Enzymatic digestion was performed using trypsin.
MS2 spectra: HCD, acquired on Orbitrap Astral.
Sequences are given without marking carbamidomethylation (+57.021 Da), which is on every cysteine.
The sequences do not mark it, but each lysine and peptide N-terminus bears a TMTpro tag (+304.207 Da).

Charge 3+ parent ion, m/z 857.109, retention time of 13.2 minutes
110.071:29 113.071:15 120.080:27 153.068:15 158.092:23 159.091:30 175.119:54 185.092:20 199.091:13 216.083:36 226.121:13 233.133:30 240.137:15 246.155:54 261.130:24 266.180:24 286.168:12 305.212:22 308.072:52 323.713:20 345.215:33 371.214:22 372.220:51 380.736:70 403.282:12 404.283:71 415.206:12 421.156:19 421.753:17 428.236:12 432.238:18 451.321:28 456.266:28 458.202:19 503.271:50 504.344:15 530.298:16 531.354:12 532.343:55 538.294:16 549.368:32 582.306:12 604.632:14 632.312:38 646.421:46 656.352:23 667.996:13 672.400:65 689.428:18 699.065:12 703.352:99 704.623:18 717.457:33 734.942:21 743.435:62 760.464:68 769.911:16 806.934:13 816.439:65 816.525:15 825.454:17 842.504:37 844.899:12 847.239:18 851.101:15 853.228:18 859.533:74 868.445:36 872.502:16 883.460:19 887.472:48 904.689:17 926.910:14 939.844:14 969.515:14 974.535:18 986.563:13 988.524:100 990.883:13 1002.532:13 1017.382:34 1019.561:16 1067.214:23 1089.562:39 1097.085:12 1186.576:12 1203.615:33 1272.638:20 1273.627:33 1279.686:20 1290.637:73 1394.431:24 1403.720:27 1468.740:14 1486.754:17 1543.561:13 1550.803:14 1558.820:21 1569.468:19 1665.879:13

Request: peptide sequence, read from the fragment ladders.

With m/z 857.109 and charge 3+, the precursor has a neutral mass of 2568.305 Da.

y series from the C-terminal end, starting value H2O + H+ (19.018):
y1 175.119: +156.101 = R
y2 246.155: +71.036 = A
y3 432.238: +186.083 = W
y4 503.271: +71.033 = A
y5 632.312: +129.041 = E
y6 703.352: +71.040 = A
y7 816.439: +113.087 = L/I
y8 887.472: +71.033 = A
y9 988.524: +101.052 = T
y10 1089.562: +101.038 = T
y11 1203.615: +114.053 = N
y12 1290.637: +87.022 = S
y13 1403.720: +113.083 = L/I
From: last y ion; to: whole peptide (MH+); difference: 1165.59 = residues left unassigned

Beginning at a proton (1.007), read the b ions from the N-terminus:
b1 404.283: +403.276 = V with the terminal +304.21
b2 532.343: +128.060 = Q
b3 689.428: +157.085 = R(+0.98)
b4 760.464: +71.036 = A
b5 859.533: +99.069 = V
b6 1019.561: +160.028 = C(+57.02)
b8 1279.686: +260.125 = a mass that would fit L/I + M(+15.99), or P + Y

Joining the ladders at b 1019.561 and y 1403.720: 147.04 = M(+15.99)

Match: VQR[+0.9840]AVCM[+15.9949]LSNTTAIAEAWAR, calculated mass 2568.311 Da. Telling L from I takes more than these masses.

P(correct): 90%
Annotated peaks: 175.119 = y1, 246.155 = y2, 432.238 = y3, 503.271 = y4, 632.312 = y5, 703.352 = y6, 816.439 = y7, 887.472 = y8, 988.524 = y9, 1089.562 = y10, 1203.615 = y11, 1290.637 = y12, 1403.720 = y13, 404.283 = b1, 532.343 = b2, 689.428 = b3, 345.215 = b3 2+, 760.464 = b4, 380.736 = b4 2+, 859.533 = b5, 1019.561 = b6, 1279.686 = b8, 969.515 = b15 2+, 158.092 = y1-NH3, 415.206 = y3-NH3, 1186.576 = y11-NH3, 1272.638 = y12-H2O, 1273.627 = y12-NH3, 672.400 = b3-NH3, 743.435 = b4-NH3, 372.220 = b4-NH3 2+, 842.504 = b5-NH3, 421.753 = b5-NH3 2+, 1002.532 = b6-NH3, 868.445 = b13-H2O 2+, 504.344 = a2, 851.101 = precursor-H2O 3+, 308.072 = internal CM[+15.9949], 421.156 = internal CM[+15.9949]L, 458.202 = internal AEAW, 159.091 = imm. W, 305.212 = intact tag